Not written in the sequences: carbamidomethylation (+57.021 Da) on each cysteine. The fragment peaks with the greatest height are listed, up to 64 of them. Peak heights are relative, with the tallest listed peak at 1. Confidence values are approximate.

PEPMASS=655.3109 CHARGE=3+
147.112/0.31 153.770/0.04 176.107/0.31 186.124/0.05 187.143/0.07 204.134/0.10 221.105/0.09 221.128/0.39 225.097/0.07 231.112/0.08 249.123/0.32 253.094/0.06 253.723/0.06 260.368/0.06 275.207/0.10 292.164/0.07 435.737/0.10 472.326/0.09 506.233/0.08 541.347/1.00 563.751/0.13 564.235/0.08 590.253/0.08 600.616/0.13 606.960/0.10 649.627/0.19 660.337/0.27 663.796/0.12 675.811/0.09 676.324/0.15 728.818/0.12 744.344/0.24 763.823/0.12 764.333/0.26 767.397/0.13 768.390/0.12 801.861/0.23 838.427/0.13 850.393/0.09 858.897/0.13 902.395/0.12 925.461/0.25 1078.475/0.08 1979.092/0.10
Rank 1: FTIDHSSNHSAEEAYKK, probability 99%
Molecular formula: C85H126N24O30
Protein match: Polyhydroxyalkanoic acid system protein (Bd3312, Q6MI58)
Neutral mass: 1962.911 Da
Residues the ladder does not order: F1-T2, S6-N8, E13-A14
Peak annotations: 221.13 is a2; 249.12 is b2; 147.11 is y1; 925.46 is y8; 744.34 is y13 2+; 801.86 is y14 2+; 649.63 is prec-NH3 3+; 838.43 is y7; 563.75 is b10 2+; 767.40 is y6; 663.80 is b12 2+; 763.82 is b14 2+; 902.40 is b8; 275.21 is y2; 675.81 is y12 2+; 590.25 is b11-H2O 2+; 231.11 is b2-H2O; 225.10 is int HS; 292.16 is int YK; 253.09 is int DH

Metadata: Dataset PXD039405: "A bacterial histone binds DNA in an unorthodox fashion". Sample conditions: organism: Bdellovibrio bacteriovorus; material: cells; extract: whole cell extract; method: Q Exactive, HCD, 120 min gradient. Digestion was done with trypsin. Fragment ions were generated by HCD.